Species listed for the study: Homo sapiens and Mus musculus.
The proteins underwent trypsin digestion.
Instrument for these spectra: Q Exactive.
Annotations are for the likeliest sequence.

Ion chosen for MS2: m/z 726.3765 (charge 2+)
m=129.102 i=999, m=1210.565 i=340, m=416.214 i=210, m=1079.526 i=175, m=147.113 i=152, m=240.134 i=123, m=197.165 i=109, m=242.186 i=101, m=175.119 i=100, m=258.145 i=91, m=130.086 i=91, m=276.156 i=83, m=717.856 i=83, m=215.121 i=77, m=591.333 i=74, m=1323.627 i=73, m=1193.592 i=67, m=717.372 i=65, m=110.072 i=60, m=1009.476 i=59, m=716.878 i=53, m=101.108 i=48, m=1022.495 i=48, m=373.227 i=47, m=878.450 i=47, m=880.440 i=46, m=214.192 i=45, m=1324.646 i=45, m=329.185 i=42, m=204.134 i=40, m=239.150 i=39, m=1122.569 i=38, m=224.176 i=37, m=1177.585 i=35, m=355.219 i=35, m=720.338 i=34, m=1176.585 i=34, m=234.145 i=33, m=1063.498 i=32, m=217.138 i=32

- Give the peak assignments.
  147.11,y1 +K
276.16,y2 +E
591.33,y5 +TTL
878.45,y8 +GTE
1022.50,y10 +GS
1079.53,y11 +G
1210.57,y12 +M
1323.63,y13 +I
242.19,b2 +KI
373.23,b3 +M
1063.50,b11
1176.59,b12 +L
129.10,y1-H2O
130.09,y1-NH3
258.15,y2-H2O
224.18,b2-H2O
355.22,b3-H2O
101.11,a1
214.19,a2
717.37,p-H2O^2
717.86,p-NH3^2
1177.59,b12 iso1

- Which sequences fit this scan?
  1. KIMGGSGTETTLEK, probability 99%

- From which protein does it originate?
  Leucine zipper protein 1 (LUZP1, Q86V48, Homo sapiens), residues 767 to 780.

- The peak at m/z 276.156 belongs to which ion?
  m/z 276.156 is labelled y2, which refers to the last 2 residues (EK), charge 1+.

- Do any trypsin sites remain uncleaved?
  The number of missed sites is 1: after K1.

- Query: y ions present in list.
  y1, y2, y5, y8, y10, y11, y12 and y13.